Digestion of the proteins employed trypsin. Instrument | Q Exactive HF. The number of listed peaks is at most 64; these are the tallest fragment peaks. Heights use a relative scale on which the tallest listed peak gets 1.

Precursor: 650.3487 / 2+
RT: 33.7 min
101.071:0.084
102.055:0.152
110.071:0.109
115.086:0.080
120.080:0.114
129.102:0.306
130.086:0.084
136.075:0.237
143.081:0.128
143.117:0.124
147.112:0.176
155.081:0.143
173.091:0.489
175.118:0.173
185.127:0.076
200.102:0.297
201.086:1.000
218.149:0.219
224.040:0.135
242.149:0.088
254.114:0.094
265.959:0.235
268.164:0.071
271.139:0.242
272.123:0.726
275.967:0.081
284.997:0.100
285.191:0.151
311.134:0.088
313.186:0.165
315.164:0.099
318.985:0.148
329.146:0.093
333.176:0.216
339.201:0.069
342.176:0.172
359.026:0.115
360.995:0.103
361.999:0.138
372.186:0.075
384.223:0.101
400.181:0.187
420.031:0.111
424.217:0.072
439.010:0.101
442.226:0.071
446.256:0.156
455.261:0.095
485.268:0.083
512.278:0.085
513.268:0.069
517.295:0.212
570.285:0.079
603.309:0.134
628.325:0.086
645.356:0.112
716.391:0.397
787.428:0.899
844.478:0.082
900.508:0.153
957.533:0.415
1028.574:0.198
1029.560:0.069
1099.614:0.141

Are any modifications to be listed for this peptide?
The answer is no.

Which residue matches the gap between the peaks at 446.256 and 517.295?
Here the gap is 71.039, a match for alanine (A) with its residue mass of 71.037.

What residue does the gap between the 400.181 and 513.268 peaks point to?
Gap 113.087: leucine or isoleucine (L/I), residue mass 113.084.

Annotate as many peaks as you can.
Q immonium	101.071
E immonium	102.055
int. AA-CO	115.086
y1-H2O	129.102
y1-NH3	130.086
int. AA	143.081
y1	147.112
a2	173.091
int. IA	185.127
int. AQ	200.102
b2	201.086
y2	218.149
int. AGI	242.149
b3-H2O	254.114
int. AAQ	271.139
b3	272.123
int. QAL	313.186
y3-H2O	315.164
int. EAAG	329.146
y3	333.176
int. AAQA	342.176
a5	372.186
int. IAAQ	384.223
b5	400.181
y4	446.256
a6	485.268
b6	513.268
y5	517.295
y6-NH3	628.325
y6	645.356
y7	716.391
y8	787.428
y9	900.508
y10	957.533
y11	1028.574
y12	1099.614

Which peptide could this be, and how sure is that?
* AEAAGIAAQALDAK (almost certain, 99%)

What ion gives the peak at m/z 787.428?
Ion y8 is the peak at m/z 787.428: the last 8 residues (AAQALDAK), charge 1+.

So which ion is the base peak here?
Assignment for m/z 201.086: b2, i.e. the first 2 residues (AE), charge 1+.